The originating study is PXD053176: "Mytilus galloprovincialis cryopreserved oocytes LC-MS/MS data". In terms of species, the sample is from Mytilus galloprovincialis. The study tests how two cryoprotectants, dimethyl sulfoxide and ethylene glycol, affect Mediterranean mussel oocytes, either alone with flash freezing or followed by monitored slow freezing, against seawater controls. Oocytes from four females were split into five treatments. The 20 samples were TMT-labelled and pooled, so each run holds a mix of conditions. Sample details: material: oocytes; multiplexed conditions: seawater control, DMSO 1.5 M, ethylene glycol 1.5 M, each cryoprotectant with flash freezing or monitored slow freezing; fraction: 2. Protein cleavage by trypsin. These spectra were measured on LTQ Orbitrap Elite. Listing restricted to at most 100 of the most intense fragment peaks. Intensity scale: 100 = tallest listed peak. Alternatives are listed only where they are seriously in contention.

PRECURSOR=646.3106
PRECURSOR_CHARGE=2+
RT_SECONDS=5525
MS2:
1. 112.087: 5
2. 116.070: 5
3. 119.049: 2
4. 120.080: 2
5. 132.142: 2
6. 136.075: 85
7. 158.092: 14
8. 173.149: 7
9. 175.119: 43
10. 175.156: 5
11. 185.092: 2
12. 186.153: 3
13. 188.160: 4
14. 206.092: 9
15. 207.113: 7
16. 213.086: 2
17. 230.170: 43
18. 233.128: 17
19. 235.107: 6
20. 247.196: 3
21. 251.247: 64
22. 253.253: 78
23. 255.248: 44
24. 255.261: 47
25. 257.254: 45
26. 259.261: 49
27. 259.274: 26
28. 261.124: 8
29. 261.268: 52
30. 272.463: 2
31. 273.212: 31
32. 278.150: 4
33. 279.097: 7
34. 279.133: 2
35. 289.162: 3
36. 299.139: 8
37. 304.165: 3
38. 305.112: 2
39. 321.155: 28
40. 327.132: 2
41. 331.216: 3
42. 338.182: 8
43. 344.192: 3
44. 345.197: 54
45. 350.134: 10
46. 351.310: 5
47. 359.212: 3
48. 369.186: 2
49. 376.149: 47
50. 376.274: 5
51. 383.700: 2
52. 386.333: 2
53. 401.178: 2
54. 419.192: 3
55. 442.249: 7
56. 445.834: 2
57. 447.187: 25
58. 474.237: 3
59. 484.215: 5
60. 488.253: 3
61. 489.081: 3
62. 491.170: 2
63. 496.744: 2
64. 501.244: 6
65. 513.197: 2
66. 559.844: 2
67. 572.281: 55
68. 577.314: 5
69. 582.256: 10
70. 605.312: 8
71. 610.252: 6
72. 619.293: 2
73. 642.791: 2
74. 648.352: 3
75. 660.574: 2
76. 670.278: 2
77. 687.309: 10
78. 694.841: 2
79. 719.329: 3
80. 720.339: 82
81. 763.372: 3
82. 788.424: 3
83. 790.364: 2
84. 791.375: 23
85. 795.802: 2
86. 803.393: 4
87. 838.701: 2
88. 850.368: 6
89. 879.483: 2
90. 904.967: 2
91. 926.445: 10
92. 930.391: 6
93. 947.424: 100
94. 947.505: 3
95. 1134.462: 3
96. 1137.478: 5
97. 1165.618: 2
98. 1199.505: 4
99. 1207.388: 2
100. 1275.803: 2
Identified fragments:
m/z 947.424: y7
m/z 136.075: imm Y
m/z 720.339: b4
m/z 572.281: y4
m/z 345.197: b1
m/z 376.149: internal PYD
m/z 230.170: whole tag
m/z 175.119: y1
m/z 321.155: y2-17
m/z 447.187: internal PYDA
m/z 791.375: b5
m/z 233.128: internal PY-28
m/z 158.092: y1-17
m/z 687.309: y5
m/z 350.134: internal YDA
m/z 338.182: y2
m/z 299.139: internal YY-28
m/z 261.124: internal PY
m/z 605.312: b3
m/z 207.113: internal AY-28
m/z 279.097: internal YD
m/z 442.249: b2
m/z 850.368: y6
m/z 501.244: y3
m/z 930.391: y7-17
m/z 610.252: internal PYDAY
m/z 235.107: internal AY
m/z 577.314: a3
m/z 484.215: y3-17
m/z 112.087: imm R-17
m/z 327.132: internal YY
m/z 670.278: y5-17
m/z 513.197: internal YDAY
Candidate peptides:
#1 [+229.1629]-DPYDAYYR: almost certain
Calculated mass: 1290.6084 Da
Precursor mass error: -1.3 ppm
Share of listed intensity explained: 54%
Cleavages seen: 7 of 7
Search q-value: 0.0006
Neutral mass: 1290.607 Da
Order not fixed by the main ion series: none